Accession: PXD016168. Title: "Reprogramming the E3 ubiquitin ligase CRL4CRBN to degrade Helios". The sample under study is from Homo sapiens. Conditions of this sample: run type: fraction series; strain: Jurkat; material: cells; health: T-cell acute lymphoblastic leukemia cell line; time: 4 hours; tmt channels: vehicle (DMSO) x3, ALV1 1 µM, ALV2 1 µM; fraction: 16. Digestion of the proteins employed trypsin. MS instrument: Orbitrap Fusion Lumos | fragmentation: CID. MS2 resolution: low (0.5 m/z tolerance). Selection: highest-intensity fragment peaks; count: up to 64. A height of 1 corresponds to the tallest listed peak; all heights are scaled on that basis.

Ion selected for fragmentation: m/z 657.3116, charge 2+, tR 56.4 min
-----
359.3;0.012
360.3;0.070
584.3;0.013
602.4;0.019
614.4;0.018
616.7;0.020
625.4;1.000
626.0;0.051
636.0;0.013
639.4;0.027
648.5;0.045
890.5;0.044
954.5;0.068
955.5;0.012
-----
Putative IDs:
#1 (tmt)-EFWM(ox)DANR	0.90
Elemental formula: C55[13C]4H85N14[15N]O17S | Precursor mass error: +1.0 ppm | Bonds covered: 2 of 7 | Protein: Erbin (ERBIN, Q96RT1) | Protein's organism: Homo sapiens | Residues the ladder does not order: F2-D5, A6-R8
Peak identities:
360.3 → y3
359.3 → b1
954.5 → b5
648.5 → prec-H2O^2